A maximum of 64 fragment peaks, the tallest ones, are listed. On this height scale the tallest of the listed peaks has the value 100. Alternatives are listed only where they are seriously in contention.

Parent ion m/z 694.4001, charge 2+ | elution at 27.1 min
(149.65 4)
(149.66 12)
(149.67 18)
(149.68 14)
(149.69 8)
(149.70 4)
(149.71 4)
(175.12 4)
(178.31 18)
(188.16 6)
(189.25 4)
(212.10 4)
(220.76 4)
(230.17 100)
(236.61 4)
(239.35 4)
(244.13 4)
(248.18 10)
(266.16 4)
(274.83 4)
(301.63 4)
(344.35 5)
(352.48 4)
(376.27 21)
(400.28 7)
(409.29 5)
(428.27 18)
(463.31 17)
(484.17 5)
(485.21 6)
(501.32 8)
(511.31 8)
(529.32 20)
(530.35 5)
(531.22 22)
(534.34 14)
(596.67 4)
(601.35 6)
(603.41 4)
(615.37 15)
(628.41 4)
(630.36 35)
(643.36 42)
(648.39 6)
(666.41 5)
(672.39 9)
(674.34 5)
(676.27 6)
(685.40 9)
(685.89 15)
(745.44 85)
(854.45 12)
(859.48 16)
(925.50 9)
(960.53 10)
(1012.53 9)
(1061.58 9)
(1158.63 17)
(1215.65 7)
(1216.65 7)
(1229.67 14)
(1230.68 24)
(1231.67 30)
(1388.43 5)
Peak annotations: 376.27: y1 +K[TMT6plex], 463.31: y2 +S, 534.34: y3 +A, 648.39: y4 +N, 745.44: y5 +P, 859.48: y6 +N, 960.53: y7 +T, 1061.58: y8 +T, 428.27: b2 +[TMT6plex]-PT, 529.32: b3 +T, 643.36: b4 +N, 854.45: b6 +PN, 925.50: b7 +A, 1012.53: b8 +S, 511.31: b3-H2O, 400.28: a2, 501.32: a3, 615.37: a4, 685.40: parent-H2O(2+), 685.89: parent-NH3(2+), 212.10: int NP, 230.17: cleaved tag
Peptide call: [TMT6plex]-PTTNPNASK[TMT6plex] (secure, 99%)
Formula: C54[13C]8H104N14[15N]2O19
Calculated monoisotopic mass: 1386.7873 Da
Precursor error: -1.2 ppm
Intensity explained: 55%
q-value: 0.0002
From protein: Cysteine and glycine-rich protein 1 (Csrp1, P97315)
Residues: 100-108
Species: Mus musculus
Neutral mass: 1386.786 Da
Order not shown by the fragments: none

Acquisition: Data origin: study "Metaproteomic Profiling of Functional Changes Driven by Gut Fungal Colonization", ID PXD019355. The sample under study is from Mus musculus. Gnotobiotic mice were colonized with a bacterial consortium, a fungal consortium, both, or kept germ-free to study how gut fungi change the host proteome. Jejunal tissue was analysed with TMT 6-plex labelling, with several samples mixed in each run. The sample: material: jejunal tissue. Enzyme used for proteolysis: trypsin. MS/MS on Orbitrap Fusion Lumos, fragmentation by HCD.